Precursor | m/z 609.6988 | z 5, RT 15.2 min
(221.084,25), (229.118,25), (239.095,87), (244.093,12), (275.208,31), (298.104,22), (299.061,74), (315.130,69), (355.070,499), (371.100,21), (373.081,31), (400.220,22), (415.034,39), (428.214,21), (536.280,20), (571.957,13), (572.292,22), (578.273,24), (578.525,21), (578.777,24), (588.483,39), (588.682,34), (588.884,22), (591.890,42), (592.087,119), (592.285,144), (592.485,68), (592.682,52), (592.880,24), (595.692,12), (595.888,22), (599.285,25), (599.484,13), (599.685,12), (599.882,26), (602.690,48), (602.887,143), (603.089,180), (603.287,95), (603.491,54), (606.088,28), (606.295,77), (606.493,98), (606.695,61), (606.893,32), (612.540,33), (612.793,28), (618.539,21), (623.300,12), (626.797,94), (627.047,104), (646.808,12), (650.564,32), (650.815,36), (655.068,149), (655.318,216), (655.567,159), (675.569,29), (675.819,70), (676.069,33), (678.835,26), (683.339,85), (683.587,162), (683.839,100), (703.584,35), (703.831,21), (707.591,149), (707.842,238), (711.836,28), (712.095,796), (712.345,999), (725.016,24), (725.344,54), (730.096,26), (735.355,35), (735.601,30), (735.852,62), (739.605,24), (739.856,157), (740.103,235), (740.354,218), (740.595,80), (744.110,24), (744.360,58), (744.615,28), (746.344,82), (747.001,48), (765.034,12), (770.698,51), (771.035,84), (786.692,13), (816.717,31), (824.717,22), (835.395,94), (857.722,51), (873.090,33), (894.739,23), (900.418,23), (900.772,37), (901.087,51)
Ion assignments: 275.208 = y2 +KK, 571.957 = y14 3+, 725.016 = y18 3+, 770.698 = y19 3+ +H, 835.395 = y21 3+ +GH, 873.090 = y22 3+ +I, 315.130 = b3 +AQD, 428.214 = b4 +I, 744.360 = b13 2+, 298.104 = b3-NH3, 735.355 = b13-H2O 2+, 735.852 = b13-NH3 2+, 400.220 = a4, 606.088 = parent-H2O 5+, 606.295 = parent-NH3 5+, 572.292 = y14 3+ iso1, 606.493 = parent-NH3 5+ iso1, 606.695 = parent-NH3 5+ iso2, 606.893 = parent-NH3 5+ iso3, 725.344 = y18 3+ iso1, 771.035 = y19 3+ iso1
Possible identities:
  AQDIIGHHQSEDRETSDRAHDENKKK	fairly confident
Molecular formula: C123H198N44O47; Theoretical neutral mass: 3043.4456 Da; Intensity explained: 12%; Protein: Zinc finger CCCH domain-containing protein 13 (ZC3H13, Q5T200); Order not fixed by the main ion series: A1-D3, G6-H7, Q9-D12, E14-K24

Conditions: Source species: Homo sapiens. Conditions of this sample: strain: HEK293T; material: cells. The protease used was trypsin. For these spectra the fragmentation method was HCD.